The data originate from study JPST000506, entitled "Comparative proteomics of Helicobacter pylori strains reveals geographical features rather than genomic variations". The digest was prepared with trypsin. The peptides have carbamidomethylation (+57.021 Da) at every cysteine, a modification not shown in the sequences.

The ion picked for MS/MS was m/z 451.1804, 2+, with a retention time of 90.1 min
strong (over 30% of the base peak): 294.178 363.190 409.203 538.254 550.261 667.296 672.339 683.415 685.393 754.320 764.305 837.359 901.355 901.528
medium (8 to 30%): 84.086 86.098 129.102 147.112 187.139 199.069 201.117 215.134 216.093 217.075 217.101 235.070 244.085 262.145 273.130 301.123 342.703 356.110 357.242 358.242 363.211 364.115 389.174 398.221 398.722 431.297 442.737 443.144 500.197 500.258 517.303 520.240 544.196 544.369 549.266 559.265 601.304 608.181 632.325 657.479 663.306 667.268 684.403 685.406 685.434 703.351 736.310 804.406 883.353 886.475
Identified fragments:
147.112 y1
294.178 y2
409.203 y3
538.254 y4
667.296 y5
754.320 y6
235.070 b2
364.115 b3
608.181 b5
129.102 y1-H2O
520.240 y4-H2O
736.310 y6-H2O
901.355 parent
Putative peptide: M(+15.99)SEEDFK (99%)
Mods: oxidation on M1
Formula: C37H56N8O16S
Calculated mass: 900.3535 Da
Mass error: -8.0 ppm
Bond coverage: 6 of 6
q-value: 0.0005
Neutral mass: 900.346 Da